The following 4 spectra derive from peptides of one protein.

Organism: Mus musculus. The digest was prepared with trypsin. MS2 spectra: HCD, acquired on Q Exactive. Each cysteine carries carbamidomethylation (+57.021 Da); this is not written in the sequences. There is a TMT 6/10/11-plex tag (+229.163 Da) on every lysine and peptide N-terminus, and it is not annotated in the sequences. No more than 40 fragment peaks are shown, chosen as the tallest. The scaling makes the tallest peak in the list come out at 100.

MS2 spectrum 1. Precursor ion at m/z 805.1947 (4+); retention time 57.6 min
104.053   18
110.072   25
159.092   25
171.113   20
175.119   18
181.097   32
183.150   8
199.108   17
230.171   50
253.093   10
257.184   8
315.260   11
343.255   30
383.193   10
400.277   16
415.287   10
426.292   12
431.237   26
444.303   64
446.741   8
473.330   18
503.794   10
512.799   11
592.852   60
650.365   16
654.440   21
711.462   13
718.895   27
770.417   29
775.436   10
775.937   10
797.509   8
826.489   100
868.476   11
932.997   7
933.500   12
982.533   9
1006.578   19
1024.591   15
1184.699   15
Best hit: LTPIGDPTMVVEWLHDGKPLEAANR 99%
Identified fragments: 175.119 is y1; 431.237 is y4; 770.417 is y7; 1184.699 is y9; 592.852 is y9^2+; 650.365 is y10^2+; 718.895 is y11^2+; 775.436 is y12^2+; 868.476 is y13^2+; 932.997 is y14^2+; 982.533 is y15^2+; 343.255 is b1; 444.303 is b2; 654.440 is b4; 711.462 is b5; 826.489 is b6; 1024.591 is b8; 426.292 is b2-H2O; 1006.578 is b8-H2O; 315.260 is a1; 171.113 is int. IG; 181.097 is int. TP-H2O; 199.108 is int. TP; 253.093 is int. HD; 383.193 is int. PIGD; 415.287 is int. GK; 104.053 is imm. M; 110.072 is imm. H; 159.092 is imm. W; 230.171 is tag ion; 775.937 is y12^2+ 13C; 933.500 is y14^2+ 13C

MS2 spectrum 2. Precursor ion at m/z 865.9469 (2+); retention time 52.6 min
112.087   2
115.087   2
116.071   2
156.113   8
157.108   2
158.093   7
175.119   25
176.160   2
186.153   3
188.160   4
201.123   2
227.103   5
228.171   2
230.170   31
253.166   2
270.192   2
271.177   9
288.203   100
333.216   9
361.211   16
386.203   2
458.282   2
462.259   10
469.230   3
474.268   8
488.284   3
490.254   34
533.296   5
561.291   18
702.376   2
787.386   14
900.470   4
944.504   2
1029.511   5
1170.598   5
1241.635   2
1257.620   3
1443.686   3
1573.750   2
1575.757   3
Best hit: MEAPEIELDADLR 99%
Identified fragments: 175.119 is y1; 288.203 is y2; 474.268 is y4; 702.376 is y6; 944.504 is y8; 1170.598 is y10; 1241.635 is y11; 361.211 is b1; 490.254 is b2; 561.291 is b3; 787.386 is b5; 900.470 is b6; 1029.511 is b7; 1257.620 is b9; 1443.686 is b11; 157.108 is y1-H2O; 158.093 is y1-NH3; 270.192 is y2-H2O; 271.177 is y2-NH3; 386.203 is y3-NH3; 333.216 is a1; 462.259 is a2; 533.296 is a3; 227.103 is int. PE; 469.230 is int. PEIE; 112.087 is imm. R-NH3; 230.170 is tag ion

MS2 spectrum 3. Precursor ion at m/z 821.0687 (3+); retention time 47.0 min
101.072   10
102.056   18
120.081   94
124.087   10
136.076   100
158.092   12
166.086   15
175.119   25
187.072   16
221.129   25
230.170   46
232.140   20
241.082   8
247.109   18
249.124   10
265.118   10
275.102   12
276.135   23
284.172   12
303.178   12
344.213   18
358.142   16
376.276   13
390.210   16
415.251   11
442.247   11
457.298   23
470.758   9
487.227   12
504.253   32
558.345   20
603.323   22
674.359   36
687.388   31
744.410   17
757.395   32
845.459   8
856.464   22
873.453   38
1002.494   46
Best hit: NLTEGEEYTFQVM(ox)AVNSAGR 99%
Identified fragments: 175.119 is y1; 232.140 is y2; 303.178 is y3; 390.210 is y4; 504.253 is y5; 603.323 is y6; 674.359 is y7; 344.213 is b1; 457.298 is b2; 558.345 is b3; 687.388 is b4; 744.410 is b5; 873.453 is b6; 1002.494 is b7; 158.092 is y1-NH3; 487.227 is y5-NH3; 757.395 is y8-CH4SO; 856.464 is y9-CH4SO; 845.459 is a6; 187.072 is int. EG; 221.129 is int. TF-CO; 247.109 is int. YT-H2O; 249.124 is int. TF; 265.118 is int. YT; 276.135 is int. FQ; 101.072 is imm. Q; 102.056 is imm. E; 120.081 is imm. F; 136.076 is imm. Y; 230.170 is tag ion

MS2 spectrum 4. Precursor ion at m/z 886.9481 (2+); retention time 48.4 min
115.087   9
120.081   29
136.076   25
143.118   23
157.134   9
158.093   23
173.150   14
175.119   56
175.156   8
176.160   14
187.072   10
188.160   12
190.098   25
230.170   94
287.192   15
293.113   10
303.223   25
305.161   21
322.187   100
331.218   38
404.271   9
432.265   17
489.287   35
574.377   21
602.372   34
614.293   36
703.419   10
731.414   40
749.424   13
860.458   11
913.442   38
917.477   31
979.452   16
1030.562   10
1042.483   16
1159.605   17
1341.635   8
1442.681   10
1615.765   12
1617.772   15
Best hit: TTGLEEGIEYEFR 99%
Identified fragments: 175.119 is y1; 322.187 is y2; 614.293 is y4; 913.442 is y7; 1042.483 is y8; 1341.635 is y11; 1442.681 is y12; 331.218 is b1; 432.265 is b2; 489.287 is b3; 602.372 is b4; 731.414 is b5; 860.458 is b6; 917.477 is b7; 1030.562 is b8; 1159.605 is b9; 158.093 is y1-NH3; 305.161 is y2-NH3; 303.223 is a1; 404.271 is a2; 574.377 is a4; 703.419 is a5; 187.072 is int. EG; 293.113 is int. EY; 120.081 is imm. F; 136.076 is imm. Y; 230.170 is tag ion

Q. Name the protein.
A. Titin (Ttn, A2ASS6).